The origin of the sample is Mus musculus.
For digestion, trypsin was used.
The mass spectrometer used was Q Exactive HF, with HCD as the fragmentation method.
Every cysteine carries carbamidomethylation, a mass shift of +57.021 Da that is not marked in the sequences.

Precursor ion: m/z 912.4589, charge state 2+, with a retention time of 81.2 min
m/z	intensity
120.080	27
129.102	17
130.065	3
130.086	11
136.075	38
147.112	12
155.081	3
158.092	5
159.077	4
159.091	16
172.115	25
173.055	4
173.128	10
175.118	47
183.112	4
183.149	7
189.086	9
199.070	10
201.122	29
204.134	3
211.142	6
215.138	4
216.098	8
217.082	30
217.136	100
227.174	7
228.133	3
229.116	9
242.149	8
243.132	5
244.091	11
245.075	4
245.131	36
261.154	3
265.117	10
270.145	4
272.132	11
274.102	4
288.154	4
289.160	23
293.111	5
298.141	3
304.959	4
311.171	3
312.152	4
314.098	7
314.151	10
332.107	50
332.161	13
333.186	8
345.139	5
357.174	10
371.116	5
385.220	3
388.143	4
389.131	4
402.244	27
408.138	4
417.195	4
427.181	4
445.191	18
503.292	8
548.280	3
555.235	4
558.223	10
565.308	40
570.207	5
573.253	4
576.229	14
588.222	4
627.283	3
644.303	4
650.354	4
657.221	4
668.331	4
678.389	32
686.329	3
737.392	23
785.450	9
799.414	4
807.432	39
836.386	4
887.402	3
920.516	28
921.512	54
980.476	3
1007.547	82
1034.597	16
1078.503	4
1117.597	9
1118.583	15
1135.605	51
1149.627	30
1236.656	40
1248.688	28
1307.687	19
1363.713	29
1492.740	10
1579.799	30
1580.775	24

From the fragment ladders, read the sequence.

Charge 2+ and m/z 912.4589 put the neutral mass of the precursor at 1822.903 Da.

y series read C-terminus first; origin at water plus a proton (19.018):
y1 175.118: +156.100 = R
y2 289.160: +114.042 = N
y3 402.244: +113.084 = L/I
y4 565.308: +163.064 = Y
y5 678.389: +113.081 = L/I
y6 807.432: +129.043 = E
y7 920.516: +113.084 = L/I
y8 1007.547: +87.031 = S
y9 1135.605: +128.058 = Q
y10 1248.688: +113.083 = L/I
y11 1363.713: +115.025 = D
y13 1579.799: +216.086 = a gap that may be D + T, or E + S (this step gives no order)
Mass difference, last y ion to MH+: 244.11 = a gap that may be F + P, or L/I + M (this step gives no order)

From the N-terminus, the b series, with one proton (1.007) as its origin:
b2 245.131: +244.124 = a gap that may be F + P, or L/I + M (this step gives no order)
b3 332.161: +87.030 = S
b5 576.229: +244.068 = a gap that may be D + E (this step gives no order)

From b 332.161, y 1363.713 and the neutral mass: 129.04 = E

Putting the steps together: [244.124]SEDLQSLELYLNR. This is not a full sequence. L stands for leucine or isoleucine, which have the same mass.

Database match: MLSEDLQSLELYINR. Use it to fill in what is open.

Gap 244.124 -> ML (244.125)
Total: 1822.913 Da calculated, 1822.903 Da from the precursor.

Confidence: very high
Matched peaks:
| m/z | ion |
|---|---|
| 175.118 | y1 |
| 289.160 | y2 |
| 402.244 | y3 |
| 565.308 | y4 |
| 678.389 | y5 |
| 807.432 | y6 |
| 920.516 | y7 |
| 1007.547 | y8 |
| 1135.605 | y9 |
| 1248.688 | y10 |
| 1363.713 | y11 |
| 1579.799 | y13 |
| 245.131 | b2 |
| 332.161 | b3 |
| 576.229 | b5 |
| 158.092 | y1-17 |
| 272.132 | y2-17 |
| 385.220 | y3-17 |
| 548.280 | y4-17 |
| 1117.597 | y9-18 |
| 1118.583 | y9-17 |
| 314.151 | b3-18 |
| 558.223 | b5-18 |
| 217.136 | a2 |
| 173.128 | internal LS-28 |
| 183.112 | internal LS-18 |
| 189.086 | internal SE-28 |
| 199.070 | internal SE-18 |
| 201.122 | internal LS |
| 215.138 | internal LE-28 |
| 216.098 | internal QS |
| 217.082 | internal SE |
| 228.133 | internal IN |
| 229.116 | internal DL |
| 242.149 | internal LQ |
| 243.132 | internal LE |
| 245.075 | internal ED |
| 314.098 | internal SED-18 |
| 332.107 | internal SED |
| 357.174 | internal DLQ |
| 445.191 | internal LSED |
| 136.075 | imm(Y) |